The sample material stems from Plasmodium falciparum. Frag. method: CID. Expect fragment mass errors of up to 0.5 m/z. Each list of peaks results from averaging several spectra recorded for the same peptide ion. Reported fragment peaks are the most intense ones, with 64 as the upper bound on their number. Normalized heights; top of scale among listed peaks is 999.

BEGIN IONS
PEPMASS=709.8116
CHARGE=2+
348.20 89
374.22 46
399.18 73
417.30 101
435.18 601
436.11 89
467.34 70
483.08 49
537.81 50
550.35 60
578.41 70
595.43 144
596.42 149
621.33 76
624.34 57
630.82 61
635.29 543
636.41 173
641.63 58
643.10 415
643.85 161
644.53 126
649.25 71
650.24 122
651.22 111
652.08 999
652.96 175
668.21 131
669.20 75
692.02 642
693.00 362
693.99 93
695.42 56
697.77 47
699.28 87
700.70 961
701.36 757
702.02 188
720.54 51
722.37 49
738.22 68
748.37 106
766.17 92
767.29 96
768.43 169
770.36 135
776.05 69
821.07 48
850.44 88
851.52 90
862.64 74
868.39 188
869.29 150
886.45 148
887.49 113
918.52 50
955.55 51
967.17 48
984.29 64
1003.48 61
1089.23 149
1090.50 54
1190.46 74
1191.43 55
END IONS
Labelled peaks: precursor-H2O²⁺ = 700.70, y4 = 435.18, y6 = 635.29, y6 iso1 = 636.41, y12-H2O²⁺ = 643.85, y10 = 1089.23, b9-H3PO4 = 886.45, y7 = 748.37, b4 or y4-H2O = 417.30, b7-NH3 = 767.29, b7-H2O = 766.17, y4 iso1 = 436.11, y3 = 348.20, y11 = 1190.46, b4-H2O = 399.18, y11 iso1 = 1191.43
Peptide: NNTSS(+79.97)SISISSNK - about even; alternatively NNTS(+79.97)SSISISSNK - less likely; alternatively NNTSSS(+79.97)ISISSNK - less likely
Positional isomers that this scan does not fully resolve.